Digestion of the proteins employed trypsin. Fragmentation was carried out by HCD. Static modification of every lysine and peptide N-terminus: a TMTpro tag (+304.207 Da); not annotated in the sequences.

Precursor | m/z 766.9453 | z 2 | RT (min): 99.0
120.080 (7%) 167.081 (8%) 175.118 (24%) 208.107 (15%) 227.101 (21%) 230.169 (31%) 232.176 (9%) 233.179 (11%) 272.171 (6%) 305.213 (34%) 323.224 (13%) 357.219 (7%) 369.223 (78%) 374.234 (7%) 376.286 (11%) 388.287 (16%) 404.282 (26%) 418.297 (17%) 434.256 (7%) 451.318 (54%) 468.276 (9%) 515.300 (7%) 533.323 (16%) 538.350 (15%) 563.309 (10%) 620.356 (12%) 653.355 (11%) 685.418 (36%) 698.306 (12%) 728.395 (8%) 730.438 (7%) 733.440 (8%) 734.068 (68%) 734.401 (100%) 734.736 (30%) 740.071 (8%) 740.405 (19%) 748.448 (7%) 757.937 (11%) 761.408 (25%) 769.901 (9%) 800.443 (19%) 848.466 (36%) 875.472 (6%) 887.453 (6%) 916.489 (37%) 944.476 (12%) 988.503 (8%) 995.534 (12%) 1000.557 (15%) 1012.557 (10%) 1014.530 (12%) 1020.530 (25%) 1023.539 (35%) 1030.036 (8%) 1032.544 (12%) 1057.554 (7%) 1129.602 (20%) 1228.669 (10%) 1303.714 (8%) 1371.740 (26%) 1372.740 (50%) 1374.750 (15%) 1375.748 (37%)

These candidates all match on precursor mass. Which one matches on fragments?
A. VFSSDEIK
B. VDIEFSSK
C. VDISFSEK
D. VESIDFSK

Choice D, VESIDFSK. Count of matched b and y ions: 3 for A, 5 for B, 3 for C and 12 for D.

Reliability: near certain, 99%
Identified fragments:
immonium F: 120.08
intact tag: 305.21
a1: 376.29
b1: 404.28
y1: 451.32
b2: 533.32
y2: 538.35
b3: 620.36
y3: 685.42
b4: 733.44
parent-H2O++: 757.94
y4: 800.44
b5: 848.47
b6: 995.53
y6: 1000.56
y7: 1129.60